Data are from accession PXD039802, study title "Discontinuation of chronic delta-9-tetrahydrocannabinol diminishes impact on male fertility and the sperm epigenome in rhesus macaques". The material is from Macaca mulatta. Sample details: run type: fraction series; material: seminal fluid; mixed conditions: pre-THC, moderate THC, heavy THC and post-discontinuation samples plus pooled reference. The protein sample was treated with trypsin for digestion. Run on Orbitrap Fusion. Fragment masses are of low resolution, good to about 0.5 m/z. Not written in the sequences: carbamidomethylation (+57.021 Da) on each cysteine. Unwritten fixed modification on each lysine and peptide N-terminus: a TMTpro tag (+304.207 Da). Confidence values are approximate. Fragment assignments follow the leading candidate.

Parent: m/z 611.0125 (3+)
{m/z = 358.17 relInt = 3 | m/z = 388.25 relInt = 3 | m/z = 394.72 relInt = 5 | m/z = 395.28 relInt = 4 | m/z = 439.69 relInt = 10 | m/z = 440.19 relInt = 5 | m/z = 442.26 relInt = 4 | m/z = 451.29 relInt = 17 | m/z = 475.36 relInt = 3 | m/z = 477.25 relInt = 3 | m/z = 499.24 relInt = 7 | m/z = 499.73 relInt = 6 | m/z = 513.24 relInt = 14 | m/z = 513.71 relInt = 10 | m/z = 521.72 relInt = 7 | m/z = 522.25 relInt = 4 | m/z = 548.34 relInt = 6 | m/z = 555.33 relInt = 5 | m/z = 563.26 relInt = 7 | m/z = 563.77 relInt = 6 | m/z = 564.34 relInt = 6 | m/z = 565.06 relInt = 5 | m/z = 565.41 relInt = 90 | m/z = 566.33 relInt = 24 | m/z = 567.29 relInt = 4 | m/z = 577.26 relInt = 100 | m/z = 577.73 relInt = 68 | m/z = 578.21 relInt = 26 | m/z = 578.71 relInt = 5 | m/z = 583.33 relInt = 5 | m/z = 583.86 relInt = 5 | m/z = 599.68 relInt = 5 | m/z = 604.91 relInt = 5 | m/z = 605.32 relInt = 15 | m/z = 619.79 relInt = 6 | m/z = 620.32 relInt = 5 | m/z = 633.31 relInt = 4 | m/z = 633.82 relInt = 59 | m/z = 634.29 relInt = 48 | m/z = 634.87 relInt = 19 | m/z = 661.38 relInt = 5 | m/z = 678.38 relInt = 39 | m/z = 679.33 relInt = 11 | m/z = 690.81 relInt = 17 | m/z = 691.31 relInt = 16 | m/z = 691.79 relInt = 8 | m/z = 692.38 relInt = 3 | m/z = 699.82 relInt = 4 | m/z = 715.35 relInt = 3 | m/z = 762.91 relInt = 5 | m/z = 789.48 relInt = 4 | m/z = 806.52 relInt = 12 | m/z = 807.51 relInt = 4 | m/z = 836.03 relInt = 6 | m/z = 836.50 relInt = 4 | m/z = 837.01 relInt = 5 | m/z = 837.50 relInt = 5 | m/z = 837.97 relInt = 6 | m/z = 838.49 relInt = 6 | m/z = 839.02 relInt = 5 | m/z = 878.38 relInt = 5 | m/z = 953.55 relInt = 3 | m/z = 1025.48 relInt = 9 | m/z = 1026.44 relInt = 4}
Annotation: 451.29 -> y1 +K, 565.41 -> y2 +N, 678.38 -> y3 +I, 806.52 -> y4 +Q, 953.55 -> y5 +F, 477.25 -> y5 2+, 442.26 -> b1 +H, 555.33 -> b2 +I, 715.35 -> b3 +C, 878.38 -> b4 +Y, 439.69 -> b4 2+, 1025.48 -> b5 +F, 513.24 -> b5 2+, 577.26 -> b6 2+ +Q, 633.82 -> b7 2+ +I, 690.81 -> b8 2+ +N, 548.34 -> y2-NH3, 661.38 -> y3-NH3, 605.32 -> parent-H2O 3+, 566.33 -> y2 M+1, 679.33 -> y3 M+1, 807.51 -> y4 M+1, 1026.44 -> b5 M+1
Rank 1: HICYFQINK
Conf.: secure, 99%
Mods: only the fixed ones
Chemical formula: C72[13C]14H133N17[15N]4O20S
Share of listed intensity explained: 56%
Backbone bonds with an ion: 8 of 8
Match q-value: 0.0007
Measured neutral mass: 1830.016 Da
Order not fixed by the main ion series: none